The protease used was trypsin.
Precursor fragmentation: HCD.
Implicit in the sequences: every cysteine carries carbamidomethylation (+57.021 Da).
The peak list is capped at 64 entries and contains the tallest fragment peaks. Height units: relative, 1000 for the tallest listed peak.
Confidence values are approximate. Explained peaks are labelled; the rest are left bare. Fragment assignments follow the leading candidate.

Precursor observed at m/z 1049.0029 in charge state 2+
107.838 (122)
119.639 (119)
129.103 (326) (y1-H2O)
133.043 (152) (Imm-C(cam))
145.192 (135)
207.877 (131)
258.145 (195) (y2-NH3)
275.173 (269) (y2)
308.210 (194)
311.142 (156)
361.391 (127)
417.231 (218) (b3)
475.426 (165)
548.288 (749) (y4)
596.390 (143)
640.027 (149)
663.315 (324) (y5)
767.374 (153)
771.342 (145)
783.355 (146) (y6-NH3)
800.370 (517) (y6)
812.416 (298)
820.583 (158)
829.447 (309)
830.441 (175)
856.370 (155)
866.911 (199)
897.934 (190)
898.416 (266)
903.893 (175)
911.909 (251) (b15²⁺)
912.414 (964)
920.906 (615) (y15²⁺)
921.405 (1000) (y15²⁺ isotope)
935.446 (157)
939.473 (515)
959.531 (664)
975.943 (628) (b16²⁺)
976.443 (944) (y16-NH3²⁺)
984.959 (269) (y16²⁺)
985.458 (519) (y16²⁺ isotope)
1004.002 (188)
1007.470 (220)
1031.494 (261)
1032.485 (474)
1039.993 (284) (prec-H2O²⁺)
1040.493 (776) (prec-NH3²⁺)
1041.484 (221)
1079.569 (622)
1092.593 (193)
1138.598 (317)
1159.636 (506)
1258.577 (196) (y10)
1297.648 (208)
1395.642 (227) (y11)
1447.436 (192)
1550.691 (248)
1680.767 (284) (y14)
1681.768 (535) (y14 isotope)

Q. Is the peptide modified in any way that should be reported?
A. No modification to report.

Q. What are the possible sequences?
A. KKCPSTHSEELHDCIQK 99%